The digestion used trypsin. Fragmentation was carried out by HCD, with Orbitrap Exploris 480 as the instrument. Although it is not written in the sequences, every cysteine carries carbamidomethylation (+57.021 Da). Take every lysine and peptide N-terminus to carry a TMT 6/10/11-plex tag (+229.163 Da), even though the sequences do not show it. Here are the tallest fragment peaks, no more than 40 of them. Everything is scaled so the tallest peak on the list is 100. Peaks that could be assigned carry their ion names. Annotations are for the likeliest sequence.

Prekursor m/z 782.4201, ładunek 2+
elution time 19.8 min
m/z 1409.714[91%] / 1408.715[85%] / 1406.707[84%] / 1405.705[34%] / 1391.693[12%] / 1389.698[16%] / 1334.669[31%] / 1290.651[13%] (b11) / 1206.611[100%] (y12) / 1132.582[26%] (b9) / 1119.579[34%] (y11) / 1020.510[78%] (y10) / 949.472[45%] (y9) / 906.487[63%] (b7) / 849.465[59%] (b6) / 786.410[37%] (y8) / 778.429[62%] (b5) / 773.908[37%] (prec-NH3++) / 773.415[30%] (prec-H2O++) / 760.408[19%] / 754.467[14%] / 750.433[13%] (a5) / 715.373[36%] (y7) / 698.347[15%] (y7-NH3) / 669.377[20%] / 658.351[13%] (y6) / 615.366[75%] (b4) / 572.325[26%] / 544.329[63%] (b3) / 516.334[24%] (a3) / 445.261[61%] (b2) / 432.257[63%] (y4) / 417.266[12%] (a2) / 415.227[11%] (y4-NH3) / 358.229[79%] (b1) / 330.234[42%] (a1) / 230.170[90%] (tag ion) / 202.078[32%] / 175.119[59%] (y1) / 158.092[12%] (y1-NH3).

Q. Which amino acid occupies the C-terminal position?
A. The residue is arginine (R).

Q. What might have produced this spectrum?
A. QSVAYAGPETGVR (0.99)

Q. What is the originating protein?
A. 4-hydroxyphenylpyruvate dioxygenase (AOB46_15950, A0A0N0ZX11, Chryseobacterium indologenes), residues 46 to 58 (shared; other genes: 3).

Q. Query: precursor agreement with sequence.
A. Against the calculated m/z of 782.4201, the error is +0.1 ppm.